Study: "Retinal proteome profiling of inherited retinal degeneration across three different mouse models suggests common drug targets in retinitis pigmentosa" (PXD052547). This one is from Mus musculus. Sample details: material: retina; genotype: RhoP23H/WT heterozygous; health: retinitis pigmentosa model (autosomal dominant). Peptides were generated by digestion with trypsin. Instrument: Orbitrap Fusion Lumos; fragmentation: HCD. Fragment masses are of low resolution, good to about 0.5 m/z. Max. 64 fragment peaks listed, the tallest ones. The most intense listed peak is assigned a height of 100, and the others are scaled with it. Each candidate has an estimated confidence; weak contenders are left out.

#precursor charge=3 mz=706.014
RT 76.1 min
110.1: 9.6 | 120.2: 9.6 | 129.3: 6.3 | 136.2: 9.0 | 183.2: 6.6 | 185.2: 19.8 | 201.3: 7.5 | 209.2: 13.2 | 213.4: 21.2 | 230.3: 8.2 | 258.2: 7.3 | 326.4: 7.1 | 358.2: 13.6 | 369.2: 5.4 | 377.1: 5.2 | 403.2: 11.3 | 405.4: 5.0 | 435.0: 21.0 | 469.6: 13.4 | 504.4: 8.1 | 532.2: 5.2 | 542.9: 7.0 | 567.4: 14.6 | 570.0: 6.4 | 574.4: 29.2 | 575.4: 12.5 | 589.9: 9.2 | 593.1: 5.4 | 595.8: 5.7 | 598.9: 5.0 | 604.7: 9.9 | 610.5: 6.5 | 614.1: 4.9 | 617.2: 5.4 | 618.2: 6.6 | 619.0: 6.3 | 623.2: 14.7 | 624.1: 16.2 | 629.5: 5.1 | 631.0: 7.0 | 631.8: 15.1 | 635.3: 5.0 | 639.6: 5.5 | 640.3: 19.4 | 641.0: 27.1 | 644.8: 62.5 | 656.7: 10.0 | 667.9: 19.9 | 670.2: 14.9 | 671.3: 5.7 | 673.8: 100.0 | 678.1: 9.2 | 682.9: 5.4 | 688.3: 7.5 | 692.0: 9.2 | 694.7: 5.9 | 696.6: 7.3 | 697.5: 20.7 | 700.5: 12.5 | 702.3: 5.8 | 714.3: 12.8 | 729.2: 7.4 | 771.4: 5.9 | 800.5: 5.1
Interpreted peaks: no ion series assigned
Proposed peptide: not identified